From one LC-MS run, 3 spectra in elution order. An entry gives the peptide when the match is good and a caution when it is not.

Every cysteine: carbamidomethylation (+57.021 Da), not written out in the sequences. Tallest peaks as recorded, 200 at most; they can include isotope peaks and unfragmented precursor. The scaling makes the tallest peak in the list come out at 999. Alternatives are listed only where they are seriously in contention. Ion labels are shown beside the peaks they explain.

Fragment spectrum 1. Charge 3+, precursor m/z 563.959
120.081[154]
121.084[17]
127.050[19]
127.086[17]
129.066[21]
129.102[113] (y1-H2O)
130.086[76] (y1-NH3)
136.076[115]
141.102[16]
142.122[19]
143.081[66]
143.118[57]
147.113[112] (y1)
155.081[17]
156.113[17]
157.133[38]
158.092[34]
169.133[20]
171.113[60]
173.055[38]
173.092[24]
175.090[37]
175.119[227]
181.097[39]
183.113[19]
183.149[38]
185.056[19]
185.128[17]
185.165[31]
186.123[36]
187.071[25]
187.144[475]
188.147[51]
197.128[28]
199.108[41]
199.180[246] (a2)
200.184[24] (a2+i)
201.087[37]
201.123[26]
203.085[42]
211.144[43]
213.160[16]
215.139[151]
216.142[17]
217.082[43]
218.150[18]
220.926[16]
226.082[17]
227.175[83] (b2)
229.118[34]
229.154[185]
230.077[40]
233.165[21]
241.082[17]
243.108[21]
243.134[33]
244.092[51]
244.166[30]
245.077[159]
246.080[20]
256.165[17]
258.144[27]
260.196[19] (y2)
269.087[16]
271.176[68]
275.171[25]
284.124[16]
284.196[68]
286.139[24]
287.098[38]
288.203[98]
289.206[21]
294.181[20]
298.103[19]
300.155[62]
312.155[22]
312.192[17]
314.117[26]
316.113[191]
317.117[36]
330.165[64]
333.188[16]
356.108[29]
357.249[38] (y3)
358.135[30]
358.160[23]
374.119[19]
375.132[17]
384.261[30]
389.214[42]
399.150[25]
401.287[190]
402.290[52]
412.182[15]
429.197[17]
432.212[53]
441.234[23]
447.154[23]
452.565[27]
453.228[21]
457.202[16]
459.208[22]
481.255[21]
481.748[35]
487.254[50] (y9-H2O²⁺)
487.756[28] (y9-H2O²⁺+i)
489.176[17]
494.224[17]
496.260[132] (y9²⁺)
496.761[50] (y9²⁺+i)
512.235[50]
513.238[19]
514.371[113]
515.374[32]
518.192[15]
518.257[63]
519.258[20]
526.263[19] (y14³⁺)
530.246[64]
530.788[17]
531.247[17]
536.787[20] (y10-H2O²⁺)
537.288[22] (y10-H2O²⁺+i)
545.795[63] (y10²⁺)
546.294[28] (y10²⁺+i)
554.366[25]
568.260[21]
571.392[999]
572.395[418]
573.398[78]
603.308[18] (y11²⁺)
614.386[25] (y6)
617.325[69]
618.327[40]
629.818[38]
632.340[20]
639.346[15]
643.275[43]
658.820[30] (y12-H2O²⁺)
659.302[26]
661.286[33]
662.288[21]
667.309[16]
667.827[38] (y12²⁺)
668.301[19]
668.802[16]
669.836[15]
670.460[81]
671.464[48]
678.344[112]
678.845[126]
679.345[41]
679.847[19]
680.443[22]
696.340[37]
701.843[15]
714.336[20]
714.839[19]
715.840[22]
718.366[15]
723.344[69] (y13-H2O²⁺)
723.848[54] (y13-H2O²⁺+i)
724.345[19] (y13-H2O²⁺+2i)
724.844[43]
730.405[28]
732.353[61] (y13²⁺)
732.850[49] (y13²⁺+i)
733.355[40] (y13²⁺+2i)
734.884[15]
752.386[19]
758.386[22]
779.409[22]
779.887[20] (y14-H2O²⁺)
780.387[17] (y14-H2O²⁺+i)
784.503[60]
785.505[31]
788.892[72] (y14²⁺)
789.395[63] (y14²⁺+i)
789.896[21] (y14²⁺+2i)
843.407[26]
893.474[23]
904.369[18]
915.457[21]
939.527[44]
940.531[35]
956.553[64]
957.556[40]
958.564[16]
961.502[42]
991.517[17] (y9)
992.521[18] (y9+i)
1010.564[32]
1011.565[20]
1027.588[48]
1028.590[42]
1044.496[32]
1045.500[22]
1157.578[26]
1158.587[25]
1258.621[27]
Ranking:
* LLEEDVPLEAVSPLK and a calcium ion in place of two protons (+37.947 Da), position not fixed by the fragments: leaning

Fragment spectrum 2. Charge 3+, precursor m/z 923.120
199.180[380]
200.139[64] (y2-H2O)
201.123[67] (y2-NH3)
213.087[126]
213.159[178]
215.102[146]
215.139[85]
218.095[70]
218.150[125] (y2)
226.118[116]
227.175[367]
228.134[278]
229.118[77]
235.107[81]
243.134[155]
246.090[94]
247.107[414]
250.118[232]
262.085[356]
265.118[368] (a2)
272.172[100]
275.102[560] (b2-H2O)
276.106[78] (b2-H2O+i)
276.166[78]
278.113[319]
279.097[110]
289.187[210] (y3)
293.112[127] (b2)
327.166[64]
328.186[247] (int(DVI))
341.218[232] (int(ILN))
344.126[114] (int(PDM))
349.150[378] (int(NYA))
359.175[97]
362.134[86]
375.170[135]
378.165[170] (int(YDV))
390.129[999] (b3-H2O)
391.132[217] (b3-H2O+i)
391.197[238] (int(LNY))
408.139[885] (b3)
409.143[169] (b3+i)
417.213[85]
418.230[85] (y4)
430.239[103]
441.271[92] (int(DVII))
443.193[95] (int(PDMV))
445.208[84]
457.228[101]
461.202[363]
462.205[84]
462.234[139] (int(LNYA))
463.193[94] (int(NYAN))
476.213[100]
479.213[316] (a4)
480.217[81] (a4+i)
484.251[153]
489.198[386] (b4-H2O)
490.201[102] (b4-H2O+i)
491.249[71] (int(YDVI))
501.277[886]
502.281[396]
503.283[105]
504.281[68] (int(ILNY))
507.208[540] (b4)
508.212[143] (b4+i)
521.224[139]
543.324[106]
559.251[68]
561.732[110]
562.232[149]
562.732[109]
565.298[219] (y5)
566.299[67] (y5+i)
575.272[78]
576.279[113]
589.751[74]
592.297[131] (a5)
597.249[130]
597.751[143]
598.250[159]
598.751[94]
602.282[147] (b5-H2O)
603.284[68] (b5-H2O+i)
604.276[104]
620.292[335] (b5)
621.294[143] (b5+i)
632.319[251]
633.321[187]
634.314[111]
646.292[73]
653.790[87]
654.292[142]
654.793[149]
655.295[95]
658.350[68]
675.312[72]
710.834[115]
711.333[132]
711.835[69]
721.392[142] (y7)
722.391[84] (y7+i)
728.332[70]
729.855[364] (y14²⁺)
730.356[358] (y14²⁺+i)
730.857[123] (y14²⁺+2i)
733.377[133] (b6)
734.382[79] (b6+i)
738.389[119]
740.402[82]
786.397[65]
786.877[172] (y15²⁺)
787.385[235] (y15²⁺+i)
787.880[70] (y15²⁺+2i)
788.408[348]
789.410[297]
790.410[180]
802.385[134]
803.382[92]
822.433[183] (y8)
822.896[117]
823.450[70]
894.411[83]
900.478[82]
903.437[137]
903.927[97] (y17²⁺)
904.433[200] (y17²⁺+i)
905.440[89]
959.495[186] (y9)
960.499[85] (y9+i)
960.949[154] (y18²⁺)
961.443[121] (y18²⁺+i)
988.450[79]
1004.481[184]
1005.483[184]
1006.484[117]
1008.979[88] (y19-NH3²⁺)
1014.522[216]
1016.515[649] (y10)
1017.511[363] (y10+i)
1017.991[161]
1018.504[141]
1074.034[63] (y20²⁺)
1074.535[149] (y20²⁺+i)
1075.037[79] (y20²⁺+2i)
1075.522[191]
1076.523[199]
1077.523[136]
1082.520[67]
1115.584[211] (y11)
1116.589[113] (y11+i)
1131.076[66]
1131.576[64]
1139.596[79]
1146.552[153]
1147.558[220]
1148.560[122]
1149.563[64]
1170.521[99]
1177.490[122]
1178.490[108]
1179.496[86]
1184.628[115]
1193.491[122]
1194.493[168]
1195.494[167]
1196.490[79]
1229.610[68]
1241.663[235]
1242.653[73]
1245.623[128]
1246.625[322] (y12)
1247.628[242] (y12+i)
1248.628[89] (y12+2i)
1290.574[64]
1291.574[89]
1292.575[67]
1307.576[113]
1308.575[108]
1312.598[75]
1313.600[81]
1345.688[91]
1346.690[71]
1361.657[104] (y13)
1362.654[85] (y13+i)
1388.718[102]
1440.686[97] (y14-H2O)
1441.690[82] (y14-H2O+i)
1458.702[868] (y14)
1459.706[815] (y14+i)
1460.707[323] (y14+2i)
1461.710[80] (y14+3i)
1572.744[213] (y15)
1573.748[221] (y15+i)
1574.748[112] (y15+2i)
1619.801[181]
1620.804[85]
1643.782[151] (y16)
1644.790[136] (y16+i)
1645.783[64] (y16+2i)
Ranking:
* EYDVIILNYANPDMVGHTGVFEAAK with an M+1 precursor: fairly confident
* EYDVIILN[Deamidated]YANPDMVGHTGVFEAAK: doubtful
A deamidated peptide is hard to tell from a heavier isotope of the unmodified one.
Modified residues: none; Intensity explained: 50%; Bond coverage: 21 of 24; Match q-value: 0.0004; Protein's organism: Acetivibrio thermocellus; Residues whose order the peaks leave open: E1-Y2, G19-V20, A24-K25

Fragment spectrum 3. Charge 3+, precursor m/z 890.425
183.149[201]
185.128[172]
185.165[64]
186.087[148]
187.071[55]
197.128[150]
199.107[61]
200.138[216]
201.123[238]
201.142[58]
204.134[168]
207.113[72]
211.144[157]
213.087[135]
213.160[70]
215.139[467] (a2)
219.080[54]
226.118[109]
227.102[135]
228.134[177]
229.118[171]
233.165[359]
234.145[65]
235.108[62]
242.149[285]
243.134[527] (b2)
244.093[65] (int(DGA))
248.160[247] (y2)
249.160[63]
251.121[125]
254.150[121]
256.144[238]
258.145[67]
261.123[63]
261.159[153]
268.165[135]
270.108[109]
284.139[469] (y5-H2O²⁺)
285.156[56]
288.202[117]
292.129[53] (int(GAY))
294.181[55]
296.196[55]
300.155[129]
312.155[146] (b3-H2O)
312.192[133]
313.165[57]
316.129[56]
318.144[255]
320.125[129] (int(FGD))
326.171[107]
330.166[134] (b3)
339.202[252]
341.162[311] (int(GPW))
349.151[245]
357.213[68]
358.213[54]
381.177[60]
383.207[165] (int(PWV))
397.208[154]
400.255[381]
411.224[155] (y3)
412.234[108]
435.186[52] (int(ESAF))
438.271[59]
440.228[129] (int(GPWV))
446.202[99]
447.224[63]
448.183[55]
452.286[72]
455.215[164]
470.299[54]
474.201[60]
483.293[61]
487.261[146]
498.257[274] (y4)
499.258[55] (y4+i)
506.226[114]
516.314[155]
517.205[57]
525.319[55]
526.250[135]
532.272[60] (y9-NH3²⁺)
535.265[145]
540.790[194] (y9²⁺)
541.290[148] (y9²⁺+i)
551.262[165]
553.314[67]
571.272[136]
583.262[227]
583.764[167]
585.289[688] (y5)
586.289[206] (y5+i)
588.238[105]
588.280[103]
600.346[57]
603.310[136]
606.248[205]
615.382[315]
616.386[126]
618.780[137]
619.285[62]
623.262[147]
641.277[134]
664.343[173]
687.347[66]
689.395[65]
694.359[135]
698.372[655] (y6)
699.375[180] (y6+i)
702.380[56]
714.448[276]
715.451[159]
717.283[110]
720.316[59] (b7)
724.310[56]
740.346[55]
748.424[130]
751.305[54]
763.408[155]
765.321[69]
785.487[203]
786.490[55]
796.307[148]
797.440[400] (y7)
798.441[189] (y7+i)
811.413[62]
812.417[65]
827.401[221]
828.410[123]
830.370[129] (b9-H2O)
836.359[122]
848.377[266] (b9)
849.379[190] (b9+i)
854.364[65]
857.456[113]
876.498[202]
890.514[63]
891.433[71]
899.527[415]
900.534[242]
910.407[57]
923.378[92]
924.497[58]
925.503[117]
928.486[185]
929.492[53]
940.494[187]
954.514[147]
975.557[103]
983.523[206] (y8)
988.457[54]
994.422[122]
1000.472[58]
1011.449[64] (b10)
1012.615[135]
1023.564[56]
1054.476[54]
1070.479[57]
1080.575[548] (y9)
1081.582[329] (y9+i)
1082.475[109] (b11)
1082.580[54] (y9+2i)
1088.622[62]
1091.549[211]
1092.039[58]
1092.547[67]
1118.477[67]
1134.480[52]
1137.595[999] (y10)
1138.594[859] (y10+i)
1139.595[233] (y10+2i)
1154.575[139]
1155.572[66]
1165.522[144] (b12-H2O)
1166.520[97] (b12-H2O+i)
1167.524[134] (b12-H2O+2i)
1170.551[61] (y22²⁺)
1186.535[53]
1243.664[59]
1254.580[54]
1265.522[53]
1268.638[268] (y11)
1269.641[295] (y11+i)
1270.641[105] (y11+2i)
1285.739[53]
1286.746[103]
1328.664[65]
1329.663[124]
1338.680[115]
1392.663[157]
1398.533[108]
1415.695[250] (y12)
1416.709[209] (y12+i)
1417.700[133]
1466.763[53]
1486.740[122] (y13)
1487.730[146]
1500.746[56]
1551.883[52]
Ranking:
* IESAFGDGAYATAFMGPWVISSYTK: confident
Modified residues: none; Intensity explained: 40%; Bond coverage: 18 of 24; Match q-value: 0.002; Protein's organism: Acetivibrio thermocellus; Residues whose order the peaks leave open: I1-E2, A4-D7, G8-A9, T24-K25

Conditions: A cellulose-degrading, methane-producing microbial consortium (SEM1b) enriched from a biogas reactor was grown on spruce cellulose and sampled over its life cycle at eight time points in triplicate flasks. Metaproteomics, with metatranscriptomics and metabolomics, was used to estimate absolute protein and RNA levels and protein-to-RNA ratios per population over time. The sample: organism: SEM1b microbial consortium (Ruminiclostridium thermocellum, Coprothermobacter proteolyticus, Methanothermobacter thermautotrophicus and others); material: cells from culture; medium: spruce cellulose medium; time: 13 h. The protease here was trypsin. Which instrument and fragmentation? Q Exactive and HCD.